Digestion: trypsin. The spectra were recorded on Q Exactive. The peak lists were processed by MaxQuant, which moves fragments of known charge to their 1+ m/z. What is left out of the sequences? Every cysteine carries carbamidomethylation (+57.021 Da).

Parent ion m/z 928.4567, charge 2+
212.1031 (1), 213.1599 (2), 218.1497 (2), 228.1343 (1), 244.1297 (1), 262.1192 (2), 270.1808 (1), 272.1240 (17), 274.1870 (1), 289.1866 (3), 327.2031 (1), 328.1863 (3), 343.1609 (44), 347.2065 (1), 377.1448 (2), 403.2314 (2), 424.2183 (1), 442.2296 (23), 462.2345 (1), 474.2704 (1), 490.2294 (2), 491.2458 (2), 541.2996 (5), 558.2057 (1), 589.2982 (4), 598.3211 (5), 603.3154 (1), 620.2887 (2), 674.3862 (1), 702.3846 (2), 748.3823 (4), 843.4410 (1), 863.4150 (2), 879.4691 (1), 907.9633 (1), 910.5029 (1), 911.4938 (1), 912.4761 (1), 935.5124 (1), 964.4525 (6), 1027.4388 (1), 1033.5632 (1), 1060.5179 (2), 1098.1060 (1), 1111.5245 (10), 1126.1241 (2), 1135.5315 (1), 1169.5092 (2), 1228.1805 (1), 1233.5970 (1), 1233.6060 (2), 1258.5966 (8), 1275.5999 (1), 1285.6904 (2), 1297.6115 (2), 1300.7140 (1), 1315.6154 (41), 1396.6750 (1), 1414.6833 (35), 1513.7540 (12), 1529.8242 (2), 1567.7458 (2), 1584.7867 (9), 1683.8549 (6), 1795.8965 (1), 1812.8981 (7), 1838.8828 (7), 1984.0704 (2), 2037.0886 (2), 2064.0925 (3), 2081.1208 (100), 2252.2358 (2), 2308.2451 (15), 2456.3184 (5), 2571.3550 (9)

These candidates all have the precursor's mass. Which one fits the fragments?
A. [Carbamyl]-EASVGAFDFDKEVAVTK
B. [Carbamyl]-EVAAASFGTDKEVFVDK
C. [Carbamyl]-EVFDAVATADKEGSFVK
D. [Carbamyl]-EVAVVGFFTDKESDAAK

Candidate D, [Carbamyl]-EVAVVGFFTDKESDAAK. Looking at matched b and y ions, we get 1 for A, 5 for B, 3 for C and 19 for D.

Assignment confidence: fairly confident, 90%
Fragment ions: y2 = 218.1497, a2 = 244.1297, internal-VAV = 270.1808, b2 = 272.1240, y3 = 289.1866, internal-AVVG = 327.2031, b3 = 343.1609, internal-VVGF = 403.2314, b4-H2O = 424.2183, b4 = 442.2296, y5 = 491.2458, b5 = 541.2996, b6 = 598.3211, y6 = 620.2887, y7 = 748.3823, y8 = 863.4150, y9 = 964.4525, y10 = 1111.5245, y11 = 1258.5966, y12-H2O = 1297.6115, y12 = 1315.6154, y13-H2O = 1396.6750, y13 = 1414.6833, y14 = 1513.7540, y15 = 1584.7867, y16 = 1683.8549